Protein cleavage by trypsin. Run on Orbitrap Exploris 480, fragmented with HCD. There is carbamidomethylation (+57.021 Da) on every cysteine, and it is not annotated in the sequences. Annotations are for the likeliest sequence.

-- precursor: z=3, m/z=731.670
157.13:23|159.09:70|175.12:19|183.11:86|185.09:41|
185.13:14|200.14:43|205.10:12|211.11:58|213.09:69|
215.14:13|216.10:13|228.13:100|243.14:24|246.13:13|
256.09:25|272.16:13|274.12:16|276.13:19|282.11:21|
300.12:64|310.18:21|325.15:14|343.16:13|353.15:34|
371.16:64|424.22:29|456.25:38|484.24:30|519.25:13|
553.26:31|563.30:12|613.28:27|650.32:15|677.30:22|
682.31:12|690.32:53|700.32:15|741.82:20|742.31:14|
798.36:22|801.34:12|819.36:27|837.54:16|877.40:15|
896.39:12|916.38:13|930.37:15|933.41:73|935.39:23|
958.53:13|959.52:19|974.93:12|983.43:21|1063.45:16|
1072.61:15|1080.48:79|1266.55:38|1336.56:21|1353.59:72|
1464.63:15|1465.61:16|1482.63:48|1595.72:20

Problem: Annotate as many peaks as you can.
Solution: y2 +YK (310.18), y3 +N (424.22), y4 +E (553.26), y5 +H (690.32), y6 +E (819.36), y7 +N (933.41), y8 +F (1080.48), y9 +W (1266.55), y10 +S (1353.59), y10^2+ (677.30), y11 +E (1482.63), y11^2+ (741.82), y12 +L (1595.72), y12^2+ (798.36), y14^2+ +SA (877.40), y16^2+ +PD (983.43), b2 +IN (228.13), y7-NH3 (916.38), y8-NH3 (1063.45), y10-NH3 (1336.56), y11-H2O (1464.63), y11-NH3 (1465.61), y16-NH3^2+ (974.93), b2-NH3 (211.11), a2 (200.14), int AL-CO (157.13), int PD-CO (185.09), int AL (185.13), int PD (213.09), int LE-CO (215.14), int LE (243.14), int SW-CO (246.13), int SAL (272.16), int SW (274.12), int PDS-H2O (282.11), int PDS (300.12), int PDSA (371.16), int PDSAL (484.24), int PDSALE (613.28), Imm-W (159.09)

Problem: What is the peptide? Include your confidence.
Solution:
- INPDSALESWFNEHENYK (prob. 99%)

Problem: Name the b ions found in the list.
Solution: b2.

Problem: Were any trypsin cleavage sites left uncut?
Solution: Missed sites: 0.